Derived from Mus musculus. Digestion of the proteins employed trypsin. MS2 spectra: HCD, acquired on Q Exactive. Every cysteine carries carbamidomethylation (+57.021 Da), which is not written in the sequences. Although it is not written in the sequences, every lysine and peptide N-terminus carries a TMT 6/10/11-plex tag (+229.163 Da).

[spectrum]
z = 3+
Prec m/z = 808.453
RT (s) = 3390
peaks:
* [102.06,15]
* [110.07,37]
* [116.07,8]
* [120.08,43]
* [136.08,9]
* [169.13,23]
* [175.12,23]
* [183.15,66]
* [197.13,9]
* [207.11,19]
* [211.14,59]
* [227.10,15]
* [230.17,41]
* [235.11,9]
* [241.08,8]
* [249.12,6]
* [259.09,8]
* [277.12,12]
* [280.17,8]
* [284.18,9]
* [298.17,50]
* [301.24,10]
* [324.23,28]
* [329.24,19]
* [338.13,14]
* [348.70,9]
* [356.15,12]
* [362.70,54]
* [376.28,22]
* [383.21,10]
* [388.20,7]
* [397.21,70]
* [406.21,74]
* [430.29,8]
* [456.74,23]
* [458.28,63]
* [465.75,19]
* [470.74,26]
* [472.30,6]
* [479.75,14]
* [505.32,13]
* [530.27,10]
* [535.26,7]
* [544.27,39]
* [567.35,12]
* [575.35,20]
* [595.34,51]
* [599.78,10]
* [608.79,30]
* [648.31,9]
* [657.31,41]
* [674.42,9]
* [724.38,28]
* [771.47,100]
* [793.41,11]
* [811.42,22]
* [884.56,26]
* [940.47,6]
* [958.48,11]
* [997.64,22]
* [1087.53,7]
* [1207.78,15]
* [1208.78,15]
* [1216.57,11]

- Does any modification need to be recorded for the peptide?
  No, there is none to report.

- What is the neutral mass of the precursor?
  A neutral mass of 2422.337 Da follows from (m/z − 1.00728) × 3.

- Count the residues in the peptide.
  Peptide length = 19 residues.

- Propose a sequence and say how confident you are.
  VEHESFEEPILLPVTLSVR, very high, 99%

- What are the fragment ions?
  imm(E) (102.06), imm(H) (110.07), imm(F) (120.08), int(PV-CO) (169.13), y1 (175.12), int(PI-CO) (183.15), int(PV) (197.13), int(SF-CO) (207.11), int(PI) (211.14), int(EP) (227.10), whole tag (230.17), int(SF) (235.11), int(EE-H2O) (241.08), int(FE-CO) (249.12), int(EE) (259.09), int(FE) (277.12), b3++ (298.17), a1 (301.24), int(PIL) (324.23), b1 (329.24), int(EEP-H2O) (338.13), int(EEP) (356.15), b4++ (362.70), b5-H2O++ (397.21), b5++ (406.21), a2 (430.29), b2 (458.28), b6-H2O++ (470.74), b6++ (479.75), b7-H2O++ (535.26), b7++ (544.27), a3 (567.35), y5 (575.35), b3 (595.34), b8-H2O++ (599.78), b8++ (608.79), b9-H2O++ (648.31), b9++ (657.31), y6 (674.42), b4 (724.38), y7 (771.47), b5-H2O (793.41), b5 (811.42), y8 (884.56), b6-H2O (940.47), b6 (958.48), y9 (997.64), b7 (1087.53), y11 (1207.78), y11 13C (1208.78), b8 (1216.57)

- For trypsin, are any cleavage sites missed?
  Missed cleavages: none.